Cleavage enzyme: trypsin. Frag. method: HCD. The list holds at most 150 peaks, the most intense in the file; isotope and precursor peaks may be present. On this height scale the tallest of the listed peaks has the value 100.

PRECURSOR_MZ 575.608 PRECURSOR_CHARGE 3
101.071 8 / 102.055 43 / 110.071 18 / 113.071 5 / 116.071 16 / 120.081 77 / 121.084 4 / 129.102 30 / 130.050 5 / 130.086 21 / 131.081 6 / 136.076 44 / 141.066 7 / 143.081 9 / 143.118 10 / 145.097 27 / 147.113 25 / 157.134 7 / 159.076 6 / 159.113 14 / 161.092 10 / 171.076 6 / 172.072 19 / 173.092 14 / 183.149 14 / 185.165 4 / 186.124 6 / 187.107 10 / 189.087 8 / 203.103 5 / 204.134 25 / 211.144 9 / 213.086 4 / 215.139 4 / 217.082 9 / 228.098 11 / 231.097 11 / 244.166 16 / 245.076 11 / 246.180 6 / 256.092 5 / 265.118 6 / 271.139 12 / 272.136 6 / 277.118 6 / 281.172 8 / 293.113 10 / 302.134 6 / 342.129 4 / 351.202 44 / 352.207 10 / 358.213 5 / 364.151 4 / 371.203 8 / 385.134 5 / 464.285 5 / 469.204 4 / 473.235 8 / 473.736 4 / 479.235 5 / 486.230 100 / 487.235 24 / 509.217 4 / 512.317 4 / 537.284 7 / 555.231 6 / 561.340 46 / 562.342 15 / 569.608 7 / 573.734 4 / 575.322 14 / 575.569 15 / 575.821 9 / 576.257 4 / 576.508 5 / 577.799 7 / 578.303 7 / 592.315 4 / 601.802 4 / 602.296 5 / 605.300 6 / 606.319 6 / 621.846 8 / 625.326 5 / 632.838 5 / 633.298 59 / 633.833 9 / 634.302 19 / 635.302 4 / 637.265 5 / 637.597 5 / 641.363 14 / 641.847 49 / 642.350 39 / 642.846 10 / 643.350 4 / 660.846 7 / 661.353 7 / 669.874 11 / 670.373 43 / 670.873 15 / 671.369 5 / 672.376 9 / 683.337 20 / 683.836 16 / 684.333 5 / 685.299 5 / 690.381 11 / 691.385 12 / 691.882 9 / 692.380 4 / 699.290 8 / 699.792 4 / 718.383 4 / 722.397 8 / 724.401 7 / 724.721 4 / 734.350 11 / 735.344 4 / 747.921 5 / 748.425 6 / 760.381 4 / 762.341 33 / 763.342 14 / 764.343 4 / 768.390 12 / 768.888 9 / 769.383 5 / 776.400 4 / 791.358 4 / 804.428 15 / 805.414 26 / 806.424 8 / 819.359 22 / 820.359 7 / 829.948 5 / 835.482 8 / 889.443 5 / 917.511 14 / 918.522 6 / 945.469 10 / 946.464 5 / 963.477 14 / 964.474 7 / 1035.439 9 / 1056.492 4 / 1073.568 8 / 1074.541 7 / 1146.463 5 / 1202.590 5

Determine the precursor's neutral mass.
First m/z − 1.00728, then × 3: 1723.802 Da.

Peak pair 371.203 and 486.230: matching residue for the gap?
Observed 115.027, residue mass 115.027, matched to aspartate (D).

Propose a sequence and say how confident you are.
{"RDVDFEGTDEPIFGK": "confident, 99%"}

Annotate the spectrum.
immonium E = 102.055 | immonium F = 120.081 | immonium F isotope = 121.084 | y_1-H2O = 129.102 | y_1-NH3 = 130.086 | GT-CO internal = 131.081 | GT-H2O internal = 141.066 | y_1 = 147.113 | GT internal = 159.076 | PI-CO internal = 183.149 | y_2-H2O = 186.124 | y_2-NH3 = 187.107 | TD-CO internal = 189.087 | y_2 = 204.134 | PI internal = 211.144 | TD internal = 217.082 | DE internal = 245.076 | b_2 = 272.136 | FE internal = 277.118 | y_5++ = 281.172 | DEP internal = 342.129 | y_3 = 351.202 | y_3 isotope = 352.207 | PIF internal = 358.213 | b_3 = 371.203 | y_4 = 464.285 | b_4-NH3 = 469.204 | y_9-H2O++ = 473.235 | y_9-H2O++ isotope = 473.736 | b_4 = 486.230 | b_4 isotope = 487.235 | b_9-H2O++ = 509.217 | y_5 = 561.340 | y_5 isotope = 562.342 | parent-H2O+++ = 569.608 | b_10-H2O++ = 573.734 | a_5 = 605.300 | b_5 = 633.298 | b_5 isotope = 634.302 | b_5 2nd isotope = 635.302 | y_6-H2O = 672.376 | y_6 = 690.381 | a_6 = 734.350 | b_6 = 762.341 | b_6 isotope = 763.342 | b_6 2nd isotope = 764.343 | y_7 = 805.414 | y_7 isotope = 806.424 | b_7 = 819.359 | b_7 isotope = 820.359 | y_9-H2O = 945.469 | y_9 = 963.477 | y_9 isotope = 964.474 | b_9 = 1035.439 | b_10-H2O = 1146.463

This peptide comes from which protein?
Exosome RNA helicase MTR4 (MTREX, P42285), residues 64 to 78.

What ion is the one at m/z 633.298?
The peak at m/z 633.298 is the ion b_5, which here means the first 5 residues (RDVDF), charge 1+.

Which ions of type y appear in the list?
y1, y2, y3, y4, y5, y6, y7 and y9.